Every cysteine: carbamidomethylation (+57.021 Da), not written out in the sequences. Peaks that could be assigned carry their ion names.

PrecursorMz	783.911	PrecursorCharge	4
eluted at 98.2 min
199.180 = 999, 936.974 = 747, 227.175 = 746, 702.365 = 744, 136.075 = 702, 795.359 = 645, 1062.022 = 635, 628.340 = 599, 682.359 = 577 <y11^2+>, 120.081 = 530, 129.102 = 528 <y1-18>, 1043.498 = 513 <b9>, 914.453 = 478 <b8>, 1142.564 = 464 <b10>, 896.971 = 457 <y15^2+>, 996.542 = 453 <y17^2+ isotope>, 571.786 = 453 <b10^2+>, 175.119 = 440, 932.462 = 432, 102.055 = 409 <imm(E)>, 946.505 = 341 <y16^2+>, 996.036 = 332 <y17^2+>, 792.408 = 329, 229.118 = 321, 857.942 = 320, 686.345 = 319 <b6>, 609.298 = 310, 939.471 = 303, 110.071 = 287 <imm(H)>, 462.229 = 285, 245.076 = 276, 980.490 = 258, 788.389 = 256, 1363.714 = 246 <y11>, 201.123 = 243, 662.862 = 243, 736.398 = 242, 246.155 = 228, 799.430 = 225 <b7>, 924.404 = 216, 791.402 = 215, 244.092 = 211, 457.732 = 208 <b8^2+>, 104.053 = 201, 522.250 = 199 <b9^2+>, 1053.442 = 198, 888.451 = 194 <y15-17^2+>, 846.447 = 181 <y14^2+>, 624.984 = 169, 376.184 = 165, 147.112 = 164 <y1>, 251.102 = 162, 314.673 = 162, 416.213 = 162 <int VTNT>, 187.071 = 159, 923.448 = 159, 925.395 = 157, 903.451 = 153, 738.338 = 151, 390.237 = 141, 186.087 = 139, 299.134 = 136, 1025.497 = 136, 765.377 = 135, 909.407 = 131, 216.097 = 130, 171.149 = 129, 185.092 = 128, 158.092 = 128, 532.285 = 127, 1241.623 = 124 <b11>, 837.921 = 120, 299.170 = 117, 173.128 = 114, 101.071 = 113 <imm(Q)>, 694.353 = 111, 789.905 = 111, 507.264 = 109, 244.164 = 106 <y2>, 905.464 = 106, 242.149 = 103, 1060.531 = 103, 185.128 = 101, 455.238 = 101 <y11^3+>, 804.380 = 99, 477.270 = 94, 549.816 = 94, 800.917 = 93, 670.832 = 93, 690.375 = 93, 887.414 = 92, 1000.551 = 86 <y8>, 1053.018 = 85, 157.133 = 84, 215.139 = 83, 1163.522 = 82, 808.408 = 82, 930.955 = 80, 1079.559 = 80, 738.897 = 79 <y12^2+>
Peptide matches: {"RIEESAIDEVVVTNTIPHEVQKLQCPK": "firm"}
Modified residues: only the fixed ones | Molecular formula: C135H226N38O45S | Explained intensity: 31% | Source protein: Phosphoribosyl pyrophosphate synthase-associated protein 2 (PRPSAP2, O60256) | Stretches of unproven order: R1-A6, N14-T15, P17-E19, V20-C25

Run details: The sample material stems from Homo sapiens. Recorded for this sample: method: strong cation exchange fractionation; extract: strong cation exchange peptide fraction; fraction: SCX fraction X. Proteolytic enzyme: trypsin. Acquired with HCD fragmentation.